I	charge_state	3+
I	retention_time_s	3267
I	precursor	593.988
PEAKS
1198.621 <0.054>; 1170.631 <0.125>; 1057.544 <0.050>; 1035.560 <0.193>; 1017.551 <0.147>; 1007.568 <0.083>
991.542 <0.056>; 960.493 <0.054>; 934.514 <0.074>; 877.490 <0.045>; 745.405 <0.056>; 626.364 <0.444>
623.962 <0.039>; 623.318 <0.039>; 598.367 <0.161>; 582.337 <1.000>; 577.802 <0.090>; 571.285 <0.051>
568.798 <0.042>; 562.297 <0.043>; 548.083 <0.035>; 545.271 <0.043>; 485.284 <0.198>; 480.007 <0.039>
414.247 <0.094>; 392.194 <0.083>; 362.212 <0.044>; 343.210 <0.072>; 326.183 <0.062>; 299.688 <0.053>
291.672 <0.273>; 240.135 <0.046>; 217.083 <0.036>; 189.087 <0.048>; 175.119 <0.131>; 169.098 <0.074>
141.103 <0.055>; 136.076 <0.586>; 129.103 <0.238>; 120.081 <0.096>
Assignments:
  175.119 y1 +R
  343.210 y3 +PA
  414.247 y4 +A
  485.284 y5 +A
  582.337 y6 +P
  291.672 y6^2
  745.405 y7 +Y
  960.493 y10 +GGT
  1057.544 y11 +P
  577.802 y12^2 +P
  626.364 b6
  362.212 b7^2 +P
  877.490 b9 +PG
  934.514 b10 +G
  1035.560 b11 +T
  1198.621 b12 +Y
  326.183 y3-NH3
  568.798 y12-H2O^2
  1017.551 b11-H2O
  598.367 a6
  1007.568 a11
  1170.631 a12
  141.103 PA-CO internal
  169.098 PA internal
  240.135 PAA internal
  136.076 Y immonium
Top hit: DVVRGVPPGGTYPAAPAR (0.99)
Modifications: none | Theoretical neutral mass: 1778.9428 Da | Intensity explained: 83% | Bond coverage: 11 of 17 | Protein: Zinc finger CCCH domain-containing protein 18 (LOC113501129, A0A7E5WBB9) | Protein positions: 456-473 | Neutral mass: 1778.942 Da | Order not shown by the fragments: D1-V6, P16-A17

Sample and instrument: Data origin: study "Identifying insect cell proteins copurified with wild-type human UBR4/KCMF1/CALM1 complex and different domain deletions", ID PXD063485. The specimen is from Trichoplusia ni. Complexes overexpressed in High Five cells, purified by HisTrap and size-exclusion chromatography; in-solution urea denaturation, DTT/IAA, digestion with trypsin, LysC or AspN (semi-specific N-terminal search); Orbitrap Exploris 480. Recorded for this sample: strain: High Five cells; material: purified recombinant human UBR4/KCMF1/CALM1 complex with copurified insect proteins; extract: HisTrap affinity and size-exclusion purification. Peptides were produced with Asp-N as the protease. Instrument: Orbitrap Exploris 480; fragmentation: HCD.